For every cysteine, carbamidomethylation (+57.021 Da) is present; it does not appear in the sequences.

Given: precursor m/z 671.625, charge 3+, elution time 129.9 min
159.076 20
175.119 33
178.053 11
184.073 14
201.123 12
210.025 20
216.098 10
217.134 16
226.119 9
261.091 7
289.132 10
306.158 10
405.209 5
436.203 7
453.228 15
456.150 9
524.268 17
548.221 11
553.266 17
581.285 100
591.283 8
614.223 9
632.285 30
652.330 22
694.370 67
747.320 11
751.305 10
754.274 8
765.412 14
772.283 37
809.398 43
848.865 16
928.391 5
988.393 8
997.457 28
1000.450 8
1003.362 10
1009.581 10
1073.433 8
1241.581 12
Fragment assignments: y1 175.12 | y2 306.16 | y3 453.23 | y4 524.27 | y5 581.29 | y6 694.37 | y7 809.40 | y9 997.46 | y11 1241.58 | y16++ 848.87 | b2 159.08 | b3 216.10 | b9 772.28 | b12 1073.43 | y2-NH3 289.13 | y3-NH3 436.20 | b9-H2O 754.27 | internal-PFGMD 548.22
Assignment: TGGTGFGGDPFGMDLGAFMR, carrying a sodium ion in place of a proton (+21.982 Da) at an undetermined site
Assignment confidence: probable, 90%
Species: Salmo salar
Neutral mass: 2011.853 Da

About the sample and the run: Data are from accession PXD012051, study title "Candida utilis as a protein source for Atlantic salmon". Organism(s): Salmo salar. Experimental condition: material: blood plasma. Enzymatic digestion was performed using trypsin. Measurements were performed with Q Exactive as the instrument.